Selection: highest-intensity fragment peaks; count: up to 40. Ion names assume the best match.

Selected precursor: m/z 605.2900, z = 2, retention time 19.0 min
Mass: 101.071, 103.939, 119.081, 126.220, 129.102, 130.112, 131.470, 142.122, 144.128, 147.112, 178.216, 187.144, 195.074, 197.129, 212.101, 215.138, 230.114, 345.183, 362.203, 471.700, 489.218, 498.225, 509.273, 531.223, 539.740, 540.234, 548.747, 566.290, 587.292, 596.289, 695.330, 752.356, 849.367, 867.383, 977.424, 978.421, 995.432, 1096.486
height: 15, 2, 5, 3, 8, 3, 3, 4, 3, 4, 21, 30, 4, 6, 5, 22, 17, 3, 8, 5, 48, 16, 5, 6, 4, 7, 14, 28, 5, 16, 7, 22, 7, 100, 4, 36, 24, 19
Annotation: y8 at 867.38, y9-18^2 at 489.22, y9-17 at 978.42, a2 at 187.14, y5 at 566.29, y9 at 995.43, b2 at 215.14, y7 at 752.36, y10 at 1096.49, int. TQ at 230.11, p-18^2 at 596.29, y9^2 at 498.23, imm Q at 101.07, y10^2 at 548.75, y1-18 at 129.10, y3 at 362.20, y10-17^2 at 540.23, y6 at 695.33, y8-18 at 849.37, b2-18 at 197.13, y4 at 509.27, int. TQ-18 at 212.10, y1 at 147.11, y9-18 at 977.42, y10-18^2 at 539.74
Best hit: ITQN[Deamidated]GEGFNTK
Estimated probability: 0.99
Competing matches: none close
Explained intensity: 88% | Measured neutral mass: 1208.565 Da | Stretches of unproven order: N9-T10

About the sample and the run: Setup: Orbitrap Fusion ETD, HCD. The peptides are synthetic standards.